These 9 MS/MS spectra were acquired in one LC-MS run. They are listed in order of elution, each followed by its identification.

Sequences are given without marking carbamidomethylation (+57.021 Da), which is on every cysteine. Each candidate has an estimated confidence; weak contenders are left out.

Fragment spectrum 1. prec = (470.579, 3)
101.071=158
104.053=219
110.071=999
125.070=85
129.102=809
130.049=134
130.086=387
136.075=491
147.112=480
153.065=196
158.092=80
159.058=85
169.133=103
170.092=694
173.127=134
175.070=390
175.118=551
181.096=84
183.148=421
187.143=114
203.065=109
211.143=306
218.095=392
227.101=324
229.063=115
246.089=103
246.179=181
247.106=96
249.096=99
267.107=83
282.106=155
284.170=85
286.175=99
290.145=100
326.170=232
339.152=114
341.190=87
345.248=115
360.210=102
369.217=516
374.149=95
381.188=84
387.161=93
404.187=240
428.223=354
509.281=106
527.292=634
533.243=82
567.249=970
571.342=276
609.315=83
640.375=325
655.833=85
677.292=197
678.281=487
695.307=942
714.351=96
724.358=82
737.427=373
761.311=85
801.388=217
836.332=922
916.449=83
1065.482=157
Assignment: VKEHDETPEVVK (prob. 99%)
Formula: C61H100N16O22
Source protein: Protein 4.1 homolog,Cytoskeletal protein 4.1,Band 4.1-like protein 1,Band 4.1-like protein 2,Protein 4.1,Band 4.1-like protein 3 (MEDL_32026, A0A8S3SC82)
Location: 1282-1293
Residues whose order the peaks leave open: K2-H4, D5-T7, P8-E9
Ion assignments: 110.071 (H immonium); 129.102 (y1-H2O); 147.112 (y1); 130.086 (y1-NH3); 211.143 (b2-NH3); 571.342 (y5); 246.179 (y2); 1065.482 (b9); 173.127 (y3++); 345.248 (y3); 286.175 (y5++); 655.833 (y11++); 916.449 (y8); 533.243 (b9++)

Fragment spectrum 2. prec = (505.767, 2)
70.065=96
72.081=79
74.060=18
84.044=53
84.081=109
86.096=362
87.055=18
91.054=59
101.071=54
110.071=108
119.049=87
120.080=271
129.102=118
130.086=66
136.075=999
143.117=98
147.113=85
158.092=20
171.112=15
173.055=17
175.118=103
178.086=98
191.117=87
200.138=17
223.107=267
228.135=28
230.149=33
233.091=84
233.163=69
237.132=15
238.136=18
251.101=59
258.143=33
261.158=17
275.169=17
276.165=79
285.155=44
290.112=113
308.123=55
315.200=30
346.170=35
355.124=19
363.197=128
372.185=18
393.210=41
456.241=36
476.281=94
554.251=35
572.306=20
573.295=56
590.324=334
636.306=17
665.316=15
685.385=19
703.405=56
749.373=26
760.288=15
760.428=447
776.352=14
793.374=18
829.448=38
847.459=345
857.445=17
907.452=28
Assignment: YSGSTLGIGR (prob. 90%)
Formula: C43H71N13O15
Source protein: Hemicentin-1-like (MEDL_21127, A0A8S3RBS9)
Location: 581-590
Residues whose order the peaks leave open: S4-G9
Ion assignments: 136.075 (Y immonium); 760.428 (y8); 86.096 (L/I immonium); 847.459 (y9); 223.107 (a2); 290.112 (b3-H2O); 175.118 (y1); 143.117 (LG-CO internal); 233.091 (b2-H2O); 251.101 (b2); 703.405 (y7); 308.123 (b3); 829.448 (y9-H2O); 228.135 (GIG internal); 158.092 (y1-NH3); 74.060 (T immonium); 171.112 (LG internal)

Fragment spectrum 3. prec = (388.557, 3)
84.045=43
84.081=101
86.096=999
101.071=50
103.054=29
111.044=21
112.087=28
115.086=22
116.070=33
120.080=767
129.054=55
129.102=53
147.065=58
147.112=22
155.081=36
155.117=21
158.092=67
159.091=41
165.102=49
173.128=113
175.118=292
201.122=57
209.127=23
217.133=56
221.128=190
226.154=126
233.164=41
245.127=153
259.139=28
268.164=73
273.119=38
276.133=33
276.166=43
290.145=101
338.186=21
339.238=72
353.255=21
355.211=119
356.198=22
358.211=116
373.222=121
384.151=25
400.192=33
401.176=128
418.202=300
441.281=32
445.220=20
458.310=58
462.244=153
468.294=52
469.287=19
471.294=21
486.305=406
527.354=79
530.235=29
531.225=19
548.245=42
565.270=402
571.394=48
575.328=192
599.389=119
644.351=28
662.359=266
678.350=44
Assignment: KPFIIFQDR (prob. 99%)
Formula: C56H86N14O13
Source protein: long-chain-fatty-acid--CoA ligase (MEDL_19201, A0A8S3R9D1)
Location: 72-80
Residues whose order the peaks leave open: K1-P2
Ion assignments: 86.096 (L/I immonium); 120.080 (F immonium); 486.305 (b4); 565.270 (y4); 418.202 (y3); 175.118 (y1); 245.127 (PF internal); 401.176 (y3-NH3); 226.154 (b2); 373.222 (b3); 599.389 (b5); 355.211 (b3-H2O); 358.211 (PFI internal); 84.081 (K-NH3 immonium); 290.145 (y2); 158.092 (y1-NH3); 458.310 (a4); 217.133 (PF-CO internal); 468.294 (b4-H2O); 101.071 (Q immonium); 571.394 (a5); 678.350 (y5); 84.045 (Q-NH3 immonium); 548.245 (y4-NH3); 273.119 (y2-NH3); 276.133 (FQ internal); 400.192 (y3-H2O); 112.087 (R-NH3 immonium); 209.127 (b2-NH3); 356.198 (b3-NH3); 471.294 (PFII internal)

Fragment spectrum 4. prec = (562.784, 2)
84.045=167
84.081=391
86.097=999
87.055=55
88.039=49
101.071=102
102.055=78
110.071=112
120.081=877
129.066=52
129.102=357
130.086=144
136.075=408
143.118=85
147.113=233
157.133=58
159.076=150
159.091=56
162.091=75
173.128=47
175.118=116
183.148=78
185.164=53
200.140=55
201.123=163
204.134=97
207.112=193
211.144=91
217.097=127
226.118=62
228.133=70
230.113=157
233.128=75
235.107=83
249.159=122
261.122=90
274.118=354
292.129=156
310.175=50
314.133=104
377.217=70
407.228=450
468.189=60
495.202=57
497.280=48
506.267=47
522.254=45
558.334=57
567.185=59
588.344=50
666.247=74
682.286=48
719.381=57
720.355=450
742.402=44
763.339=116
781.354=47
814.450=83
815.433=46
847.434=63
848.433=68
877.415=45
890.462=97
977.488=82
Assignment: FSGLPTDPYK (prob. 99%)
Formula: C53H77N11O16
Residues whose order the peaks leave open: P5-T6
Ion assignments: 86.097 (L/I immonium); 120.081 (F immonium); 407.228 (y3); 720.355 (y6); 136.075 (Y immonium); 84.081 (K-NH3 immonium); 129.102 (y1-H2O); 274.118 (b3-H2O); 147.113 (y1); 207.112 (a2); 292.129 (b3); 130.086 (y1-NH3); 217.097 (b2-H2O); 314.133 (PTD internal); 890.462 (y8); 211.144 (LP internal); 261.122 (PY internal); 235.107 (b2); 977.488 (y9); 183.148 (LP-CO internal); 233.128 (PY-CO internal); 310.175 (y2); 88.039 (D immonium); 815.433 (y7-H2O); 522.254 (y4)

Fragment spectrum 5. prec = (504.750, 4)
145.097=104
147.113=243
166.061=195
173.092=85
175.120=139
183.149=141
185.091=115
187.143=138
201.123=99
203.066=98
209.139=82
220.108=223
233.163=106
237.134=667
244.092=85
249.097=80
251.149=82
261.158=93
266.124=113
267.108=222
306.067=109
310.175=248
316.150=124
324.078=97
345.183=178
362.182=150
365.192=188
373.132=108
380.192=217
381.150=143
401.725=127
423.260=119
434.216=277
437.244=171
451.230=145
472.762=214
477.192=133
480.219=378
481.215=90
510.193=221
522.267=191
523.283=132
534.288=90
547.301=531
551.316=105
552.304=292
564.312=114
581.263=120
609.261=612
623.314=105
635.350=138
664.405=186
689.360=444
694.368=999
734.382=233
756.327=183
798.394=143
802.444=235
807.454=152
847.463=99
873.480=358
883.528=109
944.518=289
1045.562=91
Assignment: VHQDEFNTTAALHELYK (prob. 99%)
Formula: C90H134N24O29
Source protein: PLXNA (MEDL_1020, A0A8S3PQ76)
Location: 1435-1451
Residues whose order the peaks leave open: V1-H2, N7-T8
Ion assignments: 237.134 (b2); 609.261 (b5); 689.360 (y5); 480.219 (b4); 873.480 (y7); 552.304 (y4); 944.518 (y8); 310.175 (y2); 147.113 (y1); 802.444 (y6); 267.108 (HE internal); 510.193 (HQDE internal); 380.192 (LHE internal); 472.762 (y8++); 365.192 (b3); 756.327 (b6); 345.183 (y5++); 437.244 (y7++); 362.182 (LHE-H2O internal); 451.230 (ALHE internal); 381.150 (HQD internal); 523.283 (y9++); 401.725 (y6++); 581.263 (a5); 423.260 (y3); 266.124 (HQ internal); 373.132 (QDE internal); 145.097 (TA-CO internal); 1045.562 (y9); 534.288 (y4-H2O); 244.092 (QD internal); 173.092 (TA internal); 251.149 (LH internal); 209.139 (a2); 249.097 (HE-H2O internal)

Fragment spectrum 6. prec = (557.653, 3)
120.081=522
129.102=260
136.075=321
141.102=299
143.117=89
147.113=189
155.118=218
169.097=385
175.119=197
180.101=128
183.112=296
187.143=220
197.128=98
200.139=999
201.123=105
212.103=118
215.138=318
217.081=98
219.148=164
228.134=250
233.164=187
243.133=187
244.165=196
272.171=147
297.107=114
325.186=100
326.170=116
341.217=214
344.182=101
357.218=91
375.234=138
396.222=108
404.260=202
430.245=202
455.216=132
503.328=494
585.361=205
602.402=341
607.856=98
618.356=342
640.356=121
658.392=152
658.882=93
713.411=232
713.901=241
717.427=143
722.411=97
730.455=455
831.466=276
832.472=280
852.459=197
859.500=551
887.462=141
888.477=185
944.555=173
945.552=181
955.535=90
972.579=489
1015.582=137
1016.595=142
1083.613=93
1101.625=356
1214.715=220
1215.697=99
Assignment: NLQTLELEQVVTRK (prob. 99%)
Formula: C72H127N21O24
Source protein: Ras GTPase-activating-like protein IQGAP1,Ras GTPase-activating-like protein IQGAP3,Ras GTPase-activating-like protein IQGAP2 (MEDL_30399, A0A8S3S8P5)
Location: 1233-1246
Residues whose order the peaks leave open: N1-L2, Q3-T4, T12-R13
Ion assignments: 200.139 (a2); 859.500 (y7); 503.328 (y4); 972.579 (y8); 730.455 (y6); 1101.625 (y9); 602.402 (y5); 215.138 (TL internal); 183.112 (VT-H2O internal); 129.102 (y1-H2O); 228.134 (b2); 713.901 (y12-NH3++); 713.411 (y12-H2O++); 187.143 (TL-CO internal); 1214.715 (y10); 404.260 (y3); 147.113 (y1); 243.133 (LE internal); 326.170 (TLE-H2O internal); 201.123 (VT internal); 344.182 (TLE internal); 607.856 (y10++); 197.128 (TL-H2O internal); 722.411 (y12++); 1083.613 (y9-H2O); 357.218 (y6-NH3++)

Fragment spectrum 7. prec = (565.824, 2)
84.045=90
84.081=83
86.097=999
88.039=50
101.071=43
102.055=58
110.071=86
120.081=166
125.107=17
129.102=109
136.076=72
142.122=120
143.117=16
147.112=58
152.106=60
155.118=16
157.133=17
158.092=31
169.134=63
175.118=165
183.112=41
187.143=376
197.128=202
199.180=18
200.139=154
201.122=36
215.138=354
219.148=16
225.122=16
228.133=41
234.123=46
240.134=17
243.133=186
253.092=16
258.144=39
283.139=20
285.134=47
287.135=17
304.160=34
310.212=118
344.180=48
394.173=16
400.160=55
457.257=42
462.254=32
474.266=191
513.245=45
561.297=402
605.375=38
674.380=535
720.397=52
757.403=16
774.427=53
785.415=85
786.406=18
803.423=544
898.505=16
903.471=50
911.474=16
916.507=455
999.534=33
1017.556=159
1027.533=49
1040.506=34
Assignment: LTLELSGLER (prob. 99%)
Formula: C49H87N13O17
Source protein: Glucosidase II subunit alpha (MEDL_10364, A0A8S3QER1)
Location: 80-89
Residues whose order the peaks leave open: G7-L8
Ion assignments: 86.097 (L/I immonium); 803.423 (y7); 674.380 (y6); 916.507 (y8); 561.297 (y5); 187.143 (a2); 215.138 (b2); 197.128 (b2-H2O); 474.266 (y4); 243.133 (LE internal); 175.118 (y1); 1017.556 (y9); 310.212 (b3-H2O); 84.045 (E-H2O immonium); 785.415 (y7-H2O); 102.055 (E immonium); 344.180 (TLE internal); 183.112 (LS-H2O internal); 258.144 (LSG internal); 201.122 (LS internal); 304.160 (y2); 158.092 (y1-NH3); 240.134 (LSG-H2O internal); 287.135 (y2-NH3); 225.122 (LE-H2O internal)

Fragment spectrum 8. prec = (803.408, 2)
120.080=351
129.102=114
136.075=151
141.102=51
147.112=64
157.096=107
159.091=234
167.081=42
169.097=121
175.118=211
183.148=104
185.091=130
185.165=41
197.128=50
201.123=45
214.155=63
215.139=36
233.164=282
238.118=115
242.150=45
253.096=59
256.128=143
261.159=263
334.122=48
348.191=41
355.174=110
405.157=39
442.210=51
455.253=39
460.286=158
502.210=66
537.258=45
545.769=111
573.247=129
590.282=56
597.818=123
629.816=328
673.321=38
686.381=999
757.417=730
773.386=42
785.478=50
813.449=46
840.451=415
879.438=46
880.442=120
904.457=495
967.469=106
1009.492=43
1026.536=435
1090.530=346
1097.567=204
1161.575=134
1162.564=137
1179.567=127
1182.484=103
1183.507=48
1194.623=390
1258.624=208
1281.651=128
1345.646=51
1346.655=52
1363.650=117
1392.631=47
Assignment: LFSPAWM(ox)APEALTR (prob. 99%)
Formula: C74H112N18O20S
Source protein: ILK (MEDL_63016, A0A8S3V1Y2)
Location: 347-360
Residues whose order the peaks leave open: L1-F2, P9-E10, A11-T13
Ion assignments: 686.381 (y6); 757.417 (y7); 904.457 (y8); 1026.536 (y9-CH4SO); 840.451 (y8-CH4SO); 1194.623 (y11-CH4SO); 120.080 (F immonium); 1090.530 (y9); 629.816 (y11++); 233.164 (a2); 261.159 (b2); 159.091 (W immonium); 175.118 (y1); 1258.624 (y11); 1097.567 (y10-CH4SO); 460.286 (y4); 256.128 (SPA internal); 1161.575 (y10); 185.091 (SP internal); 573.247 (PAWM(ox)A internal); 1281.651 (y12-CH4SO); 597.818 (y11-CH4SO++); 169.097 (PA internal); 238.118 (SPA-H2O internal); 545.769 (y9++); 355.174 (PAW internal); 157.096 (SP-CO internal); 502.210 (PAWM(ox) internal); 1346.655 (y12 iso1); 141.102 (PA-CO internal); 1345.646 (y12); 442.210 (SPAW internal); 197.128 (LT-H2O internal); 334.122 (WM(ox) internal); 537.258 (y9-NH3++); 167.081 (SP-H2O internal); 348.191 (b3); 405.157 (AWM(ox) internal); 215.139 (LT internal)

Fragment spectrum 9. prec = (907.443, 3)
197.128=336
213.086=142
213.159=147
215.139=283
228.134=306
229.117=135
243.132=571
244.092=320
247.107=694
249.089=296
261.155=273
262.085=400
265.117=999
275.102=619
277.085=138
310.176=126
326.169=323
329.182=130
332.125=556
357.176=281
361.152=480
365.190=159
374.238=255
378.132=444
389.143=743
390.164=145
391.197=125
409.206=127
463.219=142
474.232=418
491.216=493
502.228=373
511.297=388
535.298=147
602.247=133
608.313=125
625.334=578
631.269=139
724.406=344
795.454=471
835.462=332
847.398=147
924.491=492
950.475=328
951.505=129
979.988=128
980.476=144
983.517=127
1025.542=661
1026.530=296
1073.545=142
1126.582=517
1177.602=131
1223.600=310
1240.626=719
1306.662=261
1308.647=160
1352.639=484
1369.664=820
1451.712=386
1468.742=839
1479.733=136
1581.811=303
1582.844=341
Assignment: EYGGLELTM(ox)EIVENTTEAVNHINK (prob. 99%)
Formula: C116H186N30O43S
Residues whose order the peaks leave open: E1-L7, T8-E10, N23-K24
Ion assignments: 265.117 (a2); 1468.742 (y13); 1369.664 (y12); 389.143 (b4-H2O); 1240.626 (y11); 1025.542 (y9); 275.102 (b2-H2O); 625.334 (y5); 243.132 (LE internal); 332.125 (b3-H2O); 1126.582 (y10); 491.216 (ELTM(ox) internal); 924.491 (y8); 1352.639 (y12-NH3); 795.454 (y7); 378.132 (TM(ox)E internal); 511.297 (y4); 1451.712 (y13-NH3); 502.228 (b5-H2O); 724.406 (y6); 197.128 (LT-H2O internal); 244.092 (EN internal); 1223.600 (y11-NH3); 228.134 (IN internal); 1581.811 (y14); 249.089 (TM(ox) internal); 215.139 (LT internal); 357.176 (GGLE internal); 261.155 (y2); 374.238 (y3); 365.190 (NHI internal); 213.159 (IV internal); 631.269 (b6-H2O); 277.085 (M(ox)E internal); 229.117 (VE internal); 1177.602 (y21-NH3++); 979.988 (y17++); 391.197 (YGGL internal); 608.313 (y5-NH3)

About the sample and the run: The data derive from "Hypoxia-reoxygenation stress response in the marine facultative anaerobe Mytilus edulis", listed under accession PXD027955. In terms of species, the sample is from Mytilus edulis. Sample conditions: material: digestive gland mitochondria; extract: phosphoprotein enrichment; treatment: normoxic control. Cleaved with trypsin. Mass spectrometer used: Q Exactive.